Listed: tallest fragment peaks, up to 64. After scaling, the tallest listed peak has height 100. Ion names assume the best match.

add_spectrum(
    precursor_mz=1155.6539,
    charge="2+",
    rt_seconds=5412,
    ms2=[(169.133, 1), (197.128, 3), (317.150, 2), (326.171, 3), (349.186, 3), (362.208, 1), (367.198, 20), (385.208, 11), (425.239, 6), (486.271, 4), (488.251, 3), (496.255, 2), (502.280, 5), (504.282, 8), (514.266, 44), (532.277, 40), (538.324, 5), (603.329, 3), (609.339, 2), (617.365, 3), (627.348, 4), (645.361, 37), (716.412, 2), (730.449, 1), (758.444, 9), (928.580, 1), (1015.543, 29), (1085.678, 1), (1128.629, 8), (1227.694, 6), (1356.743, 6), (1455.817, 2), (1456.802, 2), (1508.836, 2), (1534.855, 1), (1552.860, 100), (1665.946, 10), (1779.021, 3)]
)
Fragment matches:
m/z 169.133: a_2
m/z 197.128: b_2
m/z 326.171: int(PVE)
m/z 362.208: int(TFL)
m/z 367.198: b_4-H2O
m/z 385.208: b_4
m/z 425.239: int(PVEV)
m/z 502.280: y_4
m/z 504.282: a_5
m/z 514.266: b_5-H2O
m/z 532.277: b_5
m/z 538.324: int(PVEVI)
m/z 603.329: y_5
m/z 617.365: a_6
m/z 627.348: b_6-H2O
m/z 645.361: b_6
m/z 716.412: y_6
m/z 730.449: a_7
m/z 758.444: b_7
m/z 1015.543: y_9
m/z 1128.629: y_10
m/z 1227.694: y_11
m/z 1356.743: y_12
m/z 1455.817: y_13
m/z 1534.855: y_14-H2O
m/z 1552.860: y_14
m/z 1665.946: y_15
m/z 1779.021: y_16
Plausible peptides:
1. (+26)-LGSTFLLPVEVIPMALTPVMR [0.90]
Mods: an acetaldehyde adduct on the N-terminus; Explained intensity: 95%; Bonds covered: 13 of 20; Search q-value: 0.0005; Protein: Ribose-5-phosphate isomerase A (rpiA, Q55766); Species: Synechocystis sp.; Order not fixed by the main ion series: L1-G2, S3-T4, P13-A15, P18-R21

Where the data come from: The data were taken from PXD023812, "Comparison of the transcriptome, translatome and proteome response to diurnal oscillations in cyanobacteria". The biological material was derived from Synechocystis sp. PCC 6803 substr. GT-I. Sample conditions: strain: PCC 6803 substrain GT-I; material: cells; medium: BG-11; setting: turbidostat photobioreactor, artificial day-night light regime, 7% CO2. Digestion was done with trypsin. Which instrument and fragmentation? Q Exactive HF and HCD.